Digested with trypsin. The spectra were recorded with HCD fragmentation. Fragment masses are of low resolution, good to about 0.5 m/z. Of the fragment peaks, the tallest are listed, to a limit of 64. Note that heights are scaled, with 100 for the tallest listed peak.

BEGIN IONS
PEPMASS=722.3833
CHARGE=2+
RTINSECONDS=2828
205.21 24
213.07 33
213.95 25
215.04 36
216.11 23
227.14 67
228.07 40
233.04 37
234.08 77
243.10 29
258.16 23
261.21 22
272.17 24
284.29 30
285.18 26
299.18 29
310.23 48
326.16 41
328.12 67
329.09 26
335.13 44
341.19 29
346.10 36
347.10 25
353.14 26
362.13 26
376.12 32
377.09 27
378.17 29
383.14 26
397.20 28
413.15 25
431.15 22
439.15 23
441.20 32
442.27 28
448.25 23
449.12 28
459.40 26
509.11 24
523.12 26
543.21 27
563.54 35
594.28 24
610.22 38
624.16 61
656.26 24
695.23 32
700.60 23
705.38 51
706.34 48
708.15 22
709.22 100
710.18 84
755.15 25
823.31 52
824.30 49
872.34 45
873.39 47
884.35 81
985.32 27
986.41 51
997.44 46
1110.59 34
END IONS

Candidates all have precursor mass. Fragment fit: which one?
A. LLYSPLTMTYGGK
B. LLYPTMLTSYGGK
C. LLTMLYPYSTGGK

Choice C (LLTMLYPYSTGGK). Matched b and y ions by option: 4 for A, 2 for B and 9 for C.

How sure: 99%
What each peak is:
227.14 → b2
243.10 → y3-18
261.21 → y3
310.23 → b3-18
328.12 → b3
362.13 → y4
431.15 → a4 or y5-18
441.20 → b4-18
449.12 → y5
459.40 → b4
594.28 → y6-18
709.22 → y7
872.34 → y8
985.32 → y9